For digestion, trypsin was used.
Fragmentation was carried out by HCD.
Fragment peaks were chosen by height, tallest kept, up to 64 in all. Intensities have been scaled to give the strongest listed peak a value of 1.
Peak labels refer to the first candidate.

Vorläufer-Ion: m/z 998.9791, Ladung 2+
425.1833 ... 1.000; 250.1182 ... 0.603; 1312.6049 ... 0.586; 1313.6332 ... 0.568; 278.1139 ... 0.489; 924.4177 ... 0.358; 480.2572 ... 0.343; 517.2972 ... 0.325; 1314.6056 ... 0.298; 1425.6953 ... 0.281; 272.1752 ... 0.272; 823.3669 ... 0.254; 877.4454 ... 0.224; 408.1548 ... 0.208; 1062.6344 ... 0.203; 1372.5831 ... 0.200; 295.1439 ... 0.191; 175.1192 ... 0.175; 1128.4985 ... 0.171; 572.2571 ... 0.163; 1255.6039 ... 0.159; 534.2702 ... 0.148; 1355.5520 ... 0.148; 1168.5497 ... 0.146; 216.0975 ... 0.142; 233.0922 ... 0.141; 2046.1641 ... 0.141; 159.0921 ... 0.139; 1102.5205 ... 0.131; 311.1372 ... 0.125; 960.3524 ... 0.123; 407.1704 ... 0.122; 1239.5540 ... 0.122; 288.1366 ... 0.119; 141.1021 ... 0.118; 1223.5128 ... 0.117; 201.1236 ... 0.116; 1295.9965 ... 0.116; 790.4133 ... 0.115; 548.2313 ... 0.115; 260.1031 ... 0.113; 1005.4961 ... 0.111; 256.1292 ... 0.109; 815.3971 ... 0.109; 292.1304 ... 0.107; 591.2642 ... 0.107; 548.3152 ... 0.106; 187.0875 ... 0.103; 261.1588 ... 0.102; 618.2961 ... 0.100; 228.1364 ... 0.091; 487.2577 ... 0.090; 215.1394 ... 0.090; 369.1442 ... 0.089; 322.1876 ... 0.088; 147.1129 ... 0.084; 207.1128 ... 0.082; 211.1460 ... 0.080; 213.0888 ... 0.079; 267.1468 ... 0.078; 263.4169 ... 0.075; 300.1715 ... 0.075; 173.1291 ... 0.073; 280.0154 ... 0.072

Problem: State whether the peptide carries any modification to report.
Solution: Yes. What should be reported: carbamidomethylation on C11.

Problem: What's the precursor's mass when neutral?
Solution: The calculation (m/z − 1.00728) × 2 returns 1995.944 Da.

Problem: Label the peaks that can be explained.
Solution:
147.1129  y1 +K
517.2972  y5
790.4133  y7 +C(cam)I
877.4454  y8 +S
1005.4961  y9 +Q
1168.5497  y10 +Y
1255.6039  y11 +S
1312.6049  y12 +G
1425.6953  y13 +L
278.1139  b2 +NY
425.1833  b3 +F
572.2571  b4 +F
260.1031  b2-H2O
407.1704  b3-H2O
408.1548  b3-NH3
1102.5205  b9-H2O
250.1182  a2
216.0975  int(QS)
261.1588  int(FL)
267.1468  int(FF-CO)
292.1304  int(YQ)
295.1439  int(FF)
311.1372  int(YF)

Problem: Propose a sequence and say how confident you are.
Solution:
1. NYFFLGSYQSC(cam)IGEALK, very high, 99%